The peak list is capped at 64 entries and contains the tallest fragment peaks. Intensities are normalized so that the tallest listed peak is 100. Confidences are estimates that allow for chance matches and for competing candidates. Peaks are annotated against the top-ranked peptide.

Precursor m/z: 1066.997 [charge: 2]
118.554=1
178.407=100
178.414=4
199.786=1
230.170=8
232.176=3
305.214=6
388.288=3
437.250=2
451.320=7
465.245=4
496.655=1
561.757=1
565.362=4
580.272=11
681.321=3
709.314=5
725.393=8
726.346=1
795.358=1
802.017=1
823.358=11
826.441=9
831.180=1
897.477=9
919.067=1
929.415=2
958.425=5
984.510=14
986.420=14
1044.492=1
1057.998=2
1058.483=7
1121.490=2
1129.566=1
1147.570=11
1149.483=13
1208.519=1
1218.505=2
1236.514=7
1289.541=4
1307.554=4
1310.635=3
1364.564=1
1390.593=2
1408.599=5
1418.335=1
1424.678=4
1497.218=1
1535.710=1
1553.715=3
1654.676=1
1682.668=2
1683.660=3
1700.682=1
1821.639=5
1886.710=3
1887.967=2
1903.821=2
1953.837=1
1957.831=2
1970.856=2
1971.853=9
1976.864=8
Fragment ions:
ion	m/z
b5	986.420
y6	984.510
b6	1149.483
b2	580.272
y7	1147.570
b4	823.358
y4	826.441
y5	897.477
y3	725.393
parent-NH3++	1058.483
b7	1236.514
y1	451.320
whole tag	305.214
b3	709.314
b9	1408.599
a5	958.425
b8-H2O	1289.541
b1	465.245
y2	565.362
b8	1307.554
y9	1424.678
y10	1553.715
y8	1310.635
a3	681.321
b11 M+1	1683.660
a6	1121.490
b9-H2O	1390.593
parent-H2O++	1057.998
a1	437.250
b7-H2O	1218.505
b11	1682.668
a7	1208.519
a11	1654.676
y7-H2O	1129.566
y10-H2O	1535.710
a4	795.358
Interpretation: (tmtpro)-C(cam)DENYYSATC(cam)NK(tmtpro) 99%
Share of listed intensity explained: 53%
Bond coverage: 11 of 11
Species: Homo sapiens
Neutral mass: 2131.979 Da
Order not fixed by the main ion series: none

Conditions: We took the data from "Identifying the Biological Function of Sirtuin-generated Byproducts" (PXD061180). The material is from Homo sapiens. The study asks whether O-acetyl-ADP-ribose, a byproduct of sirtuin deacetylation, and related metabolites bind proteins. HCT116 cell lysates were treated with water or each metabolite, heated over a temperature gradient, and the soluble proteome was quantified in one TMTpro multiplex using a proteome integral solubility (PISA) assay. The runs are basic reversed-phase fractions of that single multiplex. The sample: strain: HCT116; material: cell lysate; extract: soluble fraction after 48-58 °C heat gradient; multiplexed treatments: water control, O-acetyl-ADP-ribose, ADP-ribose, nicotinamide, NAD, AMP (1 mM each). The proteins had been digested by trypsin. Measured on Orbitrap Fusion Lumos (HCD).